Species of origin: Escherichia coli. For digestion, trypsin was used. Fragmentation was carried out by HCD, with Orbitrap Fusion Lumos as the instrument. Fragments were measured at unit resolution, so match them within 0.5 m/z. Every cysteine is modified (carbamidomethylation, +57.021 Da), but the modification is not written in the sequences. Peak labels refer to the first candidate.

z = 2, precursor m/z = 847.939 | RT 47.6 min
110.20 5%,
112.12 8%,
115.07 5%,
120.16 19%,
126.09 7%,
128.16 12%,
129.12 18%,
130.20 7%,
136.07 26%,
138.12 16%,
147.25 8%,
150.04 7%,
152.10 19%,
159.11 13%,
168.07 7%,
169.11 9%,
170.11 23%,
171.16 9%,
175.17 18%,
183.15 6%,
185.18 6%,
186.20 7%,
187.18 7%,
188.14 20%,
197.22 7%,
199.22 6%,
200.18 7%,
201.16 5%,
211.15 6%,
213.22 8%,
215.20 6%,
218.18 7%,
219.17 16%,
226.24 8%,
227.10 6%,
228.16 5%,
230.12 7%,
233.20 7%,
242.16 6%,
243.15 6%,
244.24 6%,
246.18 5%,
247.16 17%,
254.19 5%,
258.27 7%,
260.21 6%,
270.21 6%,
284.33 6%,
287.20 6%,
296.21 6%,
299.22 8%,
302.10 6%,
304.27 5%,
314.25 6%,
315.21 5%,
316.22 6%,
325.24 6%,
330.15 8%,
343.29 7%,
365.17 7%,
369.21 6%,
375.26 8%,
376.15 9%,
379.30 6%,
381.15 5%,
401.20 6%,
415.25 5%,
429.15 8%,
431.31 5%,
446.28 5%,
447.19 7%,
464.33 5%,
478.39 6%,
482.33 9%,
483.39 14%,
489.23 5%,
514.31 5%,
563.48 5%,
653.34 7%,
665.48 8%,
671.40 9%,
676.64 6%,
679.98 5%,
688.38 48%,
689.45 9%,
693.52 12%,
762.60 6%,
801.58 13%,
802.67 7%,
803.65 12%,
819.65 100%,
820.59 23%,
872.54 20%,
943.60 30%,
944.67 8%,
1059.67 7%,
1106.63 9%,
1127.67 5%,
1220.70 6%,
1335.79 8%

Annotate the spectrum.
y1 +R 175.17; y3 +SI 375.26; y6 +PSE 688.38; y7 +I 801.58; y8 +A 872.54; y9 +A 943.60; y10 +Y 1106.63; y11 +N 1220.70; y12 +D 1335.79; b2 +VF 247.16; y2-H2O 270.21; y6-NH3 671.40; a2 219.17; Imm-F 120.16; Imm-Y 136.07; y6 iso1 689.45; y7 iso1 802.67; y9 iso1 944.67

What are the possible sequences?
VFIDNYAAIPSESIR (prob. 99%)